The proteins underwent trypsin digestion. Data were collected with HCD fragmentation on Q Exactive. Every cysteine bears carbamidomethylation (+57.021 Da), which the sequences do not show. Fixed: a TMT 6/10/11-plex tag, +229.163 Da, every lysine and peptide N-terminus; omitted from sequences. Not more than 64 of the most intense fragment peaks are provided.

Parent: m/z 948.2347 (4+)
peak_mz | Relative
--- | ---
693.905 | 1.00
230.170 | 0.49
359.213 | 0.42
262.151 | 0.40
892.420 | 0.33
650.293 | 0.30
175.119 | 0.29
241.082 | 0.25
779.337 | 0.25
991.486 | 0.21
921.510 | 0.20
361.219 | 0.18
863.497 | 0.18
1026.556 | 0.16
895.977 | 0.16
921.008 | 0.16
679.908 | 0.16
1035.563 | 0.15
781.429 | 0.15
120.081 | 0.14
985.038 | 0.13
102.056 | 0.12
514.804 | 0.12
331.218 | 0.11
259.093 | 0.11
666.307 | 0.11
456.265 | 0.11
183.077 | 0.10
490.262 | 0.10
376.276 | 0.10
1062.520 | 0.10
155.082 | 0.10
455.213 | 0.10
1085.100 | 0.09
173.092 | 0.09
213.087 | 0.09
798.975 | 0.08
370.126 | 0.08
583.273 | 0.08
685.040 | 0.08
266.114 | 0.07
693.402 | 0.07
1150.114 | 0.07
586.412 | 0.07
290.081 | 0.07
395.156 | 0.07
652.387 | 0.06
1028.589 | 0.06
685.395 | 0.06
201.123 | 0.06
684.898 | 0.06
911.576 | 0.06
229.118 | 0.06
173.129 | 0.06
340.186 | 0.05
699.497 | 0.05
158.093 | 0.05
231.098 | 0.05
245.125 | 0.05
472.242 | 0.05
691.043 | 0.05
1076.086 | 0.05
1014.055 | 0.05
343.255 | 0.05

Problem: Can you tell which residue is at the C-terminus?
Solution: Arginine [R].

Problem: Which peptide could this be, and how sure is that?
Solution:
  EPPVEFTKPLEDQTVEEEATAVLECEVSR (confident)

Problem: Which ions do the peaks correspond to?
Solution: 102.056 imm. E; 120.081 imm. F; 155.082 int(AT-H2O); 158.093 y1-NH3; 173.092 int(AT); 173.129 int(TV-CO); 175.119 y1; 201.123 int(TV); 229.118 int(VE); 230.170 cleaved tag; 231.098 int(EE-CO); 241.082 int(EE-H2O); 245.125 y2-NH3; 259.093 int(EE); 262.151 y2; 290.081 int(EC); 331.218 a1; 340.186 int(PLE); 359.213 b1; 361.219 y3; 455.213 int(PLED); 456.265 b2; 490.262 y4; 583.273 int(PLEDQ); 650.293 y5; 652.387 b4; 684.898 b8-H2O++; 685.395 b8-NH3++; 693.905 b8++; 779.337 y6; 781.429 b5; 798.975 b10++; 863.497 b11++; 892.420 y7; 921.008 b12++; 921.510 b12++ isotope; 985.038 b13++; 991.486 y8; 1026.556 b14-H2O++; 1035.563 b14++; 1062.520 y9; 1076.086 b15-H2O++; 1085.100 b15++

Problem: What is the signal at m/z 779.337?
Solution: m/z 779.337 represents y6, namely the last 6 residues (ECEVSR), charge 1+.

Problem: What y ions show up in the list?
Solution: y1, y2, y3, y4, y5, y6, y7, y8 and y9.

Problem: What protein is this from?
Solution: Titin (Ttn, A2ASS6), residues 14071 to 14099.